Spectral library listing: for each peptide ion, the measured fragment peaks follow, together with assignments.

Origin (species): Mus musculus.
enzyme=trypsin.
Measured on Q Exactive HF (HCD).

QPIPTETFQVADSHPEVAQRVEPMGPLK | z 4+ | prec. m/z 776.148
101.072/91 = a1
110.072/208 = H immonium
120.081/195 = F immonium
129.102/157 = y1-H2O
130.087/121 = y1-NH3
136.076/54
147.113/191 = y1
171.113/145 = int(VA)
181.097/127 = int(PT-H2O)
183.150/48
199.108/168 = int(PT)
208.109/155 = b2-H2O
209.092/136 = b2-NH3
216.348/329
225.098/90 = int(SH)
226.119/40 = b2
231.099/40 = int(TE)
244.167/47
268.166/61 = int(GPL)
276.134/89 = int(FQ)
294.180/92
301.316/99
310.140/110 = int(PTE-H2O)
321.193/56 = b3-H2O
322.177/129 = b3-NH3
328.150/92 = int(PTE)
339.202/226 = b3
357.250/48 = y3
377.183/62 = int(TFQ)
411.182/49
414.271/59 = y4
429.197/87 = int(PTET)
482.299/39
558.253/47
561.341/88
562.345/273
563.301/43 = y15(3+)
563.638/48 = y15(3+) 13C
592.316/123 = y16(3+)
593.287/53
642.363/170 = y6
654.334/89 = y18(3+)
662.866/49 = y12(2+)
687.096/46
687.352/163 = y19(3+)
687.570/78
687.695/77
691.601/379 = y25(4+)
691.849/493 = y25(4+) 13C
704.323/80 = int(PTETFQ)
724.048/40
724.369/142
730.045/68 = y20(3+)
744.366/39
749.385/94 = b7-H2O
750.369/44 = b7-NH3
753.376/59
754.390/56 = y7-NH3
767.385/216 = b7
767.631/125
771.649/547 = precursor-H2O(4+)
771.896/999 = precursor-NH3(4+)
772.147/841 = precursor-NH3(4+) 13C
779.068/73 = y21(3+)
779.398/122 = y21(3+) 13C
803.384/97
812.753/97 = y22(3+)
844.450/120 = y15(2+)
844.939/83
849.757/48
855.770/139 = y23(3+)
883.779/54
887.427/39
887.964/178 = y16(2+)
889.455/128 = y24(3+)
889.777/135
896.446/76 = b8-H2O
909.465/52
909.787/97
910.438/137
915.789/49 = b25(3+)
921.798/244 = y25(3+)
945.483/211 = y17(2+)
959.487/58 = y26(3+)
972.484/49 = y18-NH3(2+)
979.810/50
980.162/68
981.000/509 = y18(2+)
1024.512/112 = b9-H2O
1030.535/242 = y19(2+)
1086.051/70 = y20-NH3(2+)
1086.553/111 = y20-NH3(2+) 13C
1094.569/103 = y20(2+)
1168.099/91 = y21(2+)
1218.613/54 = y22(2+)
1283.648/42
1309.632/64 = b12-H2O
1310.663/77
1396.667/48 = b13-H2O
1550.833/70 = y14
Estimated confidence: 99%